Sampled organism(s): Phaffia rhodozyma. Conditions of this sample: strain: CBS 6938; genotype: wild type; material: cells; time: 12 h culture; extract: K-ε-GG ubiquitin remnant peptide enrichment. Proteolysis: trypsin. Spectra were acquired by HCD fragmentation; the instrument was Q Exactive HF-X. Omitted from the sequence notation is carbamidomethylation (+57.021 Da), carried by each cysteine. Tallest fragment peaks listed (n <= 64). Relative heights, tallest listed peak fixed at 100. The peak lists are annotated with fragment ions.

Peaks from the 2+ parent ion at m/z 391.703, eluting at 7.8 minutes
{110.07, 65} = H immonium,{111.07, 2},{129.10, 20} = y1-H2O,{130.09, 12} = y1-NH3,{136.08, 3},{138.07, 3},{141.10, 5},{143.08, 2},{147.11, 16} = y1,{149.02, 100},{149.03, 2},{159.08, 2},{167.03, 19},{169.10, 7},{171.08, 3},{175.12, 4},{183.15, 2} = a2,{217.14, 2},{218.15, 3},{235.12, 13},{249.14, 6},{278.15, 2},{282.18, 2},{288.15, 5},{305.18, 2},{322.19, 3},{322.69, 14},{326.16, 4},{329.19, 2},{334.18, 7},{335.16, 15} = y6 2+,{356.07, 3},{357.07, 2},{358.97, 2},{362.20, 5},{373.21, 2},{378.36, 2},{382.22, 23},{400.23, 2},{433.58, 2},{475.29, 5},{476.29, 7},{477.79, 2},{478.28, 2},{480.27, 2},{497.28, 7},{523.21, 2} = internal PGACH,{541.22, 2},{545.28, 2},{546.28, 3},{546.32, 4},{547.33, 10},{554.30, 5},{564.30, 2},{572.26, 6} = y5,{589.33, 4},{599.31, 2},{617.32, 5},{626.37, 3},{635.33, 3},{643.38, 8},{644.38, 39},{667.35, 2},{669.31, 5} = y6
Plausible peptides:
- LPGACHK (0.90)
Mods: only the fixed ones; Elemental formula: C33H55N11O9S; Monoisotopic mass: 781.3905 Da; Matched intensity: 27%; Cleavages seen: 3 of 6; Source protein: adenine phosphoribosyltransferase (A0A0F7SIL2); Protein's organism: Phaffia rhodozyma; Neutral mass: 781.391 Da
Apparently also in the isolation window: HPAIGSAK (2+), giving y2 218.15, b2 235.12, y3 305.18, y4 362.20, y5 475.29, y6 546.32, y7 643.38